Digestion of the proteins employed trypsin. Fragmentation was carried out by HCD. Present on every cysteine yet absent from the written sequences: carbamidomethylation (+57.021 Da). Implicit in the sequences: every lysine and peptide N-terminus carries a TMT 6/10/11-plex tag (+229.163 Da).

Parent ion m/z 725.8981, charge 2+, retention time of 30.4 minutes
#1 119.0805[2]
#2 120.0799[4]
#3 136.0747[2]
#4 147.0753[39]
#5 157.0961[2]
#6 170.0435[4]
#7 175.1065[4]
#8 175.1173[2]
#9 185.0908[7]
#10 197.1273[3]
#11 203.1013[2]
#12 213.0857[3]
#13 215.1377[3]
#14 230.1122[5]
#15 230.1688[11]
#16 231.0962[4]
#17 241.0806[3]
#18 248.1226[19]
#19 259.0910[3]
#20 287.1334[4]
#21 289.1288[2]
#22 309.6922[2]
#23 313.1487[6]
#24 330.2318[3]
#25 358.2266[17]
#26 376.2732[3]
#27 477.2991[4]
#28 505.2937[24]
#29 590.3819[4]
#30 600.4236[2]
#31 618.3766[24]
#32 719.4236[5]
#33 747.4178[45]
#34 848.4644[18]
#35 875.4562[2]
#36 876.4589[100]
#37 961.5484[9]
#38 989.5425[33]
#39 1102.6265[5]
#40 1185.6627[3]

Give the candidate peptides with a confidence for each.
QFLEELLTTQ, firm

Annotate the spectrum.
876.4589 b5; 747.4178 b4; 147.0753 y1; 989.5425 b6; 505.2937 b2; 618.3766 b3; 248.1226 y2; 848.4644 a5; 358.2266 b1; 230.1688 tag ion; 961.5484 a6; 185.0908 int(TT-H2O); 719.4236 a4; 230.1122 y2-H2O; 1102.6265 b7; 231.0962 y2-NH3; 590.3819 a3; 120.0799 F immonium; 175.1065 int(TT-CO); 477.2991 a2; 330.2318 a1; 197.1273 int(LT-H2O); 215.1377 int(LT); 259.0910 int(EE); 1185.6627 b8-H2O; 241.0806 int(EE-H2O); 203.1013 int(TT)

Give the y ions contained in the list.
y1 and y2.

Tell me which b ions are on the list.
b1, b2, b3, b4, b5, b6 and b7.

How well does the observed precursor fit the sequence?
The deviation from the calculated m/z of 725.9032 is -7.0 ppm.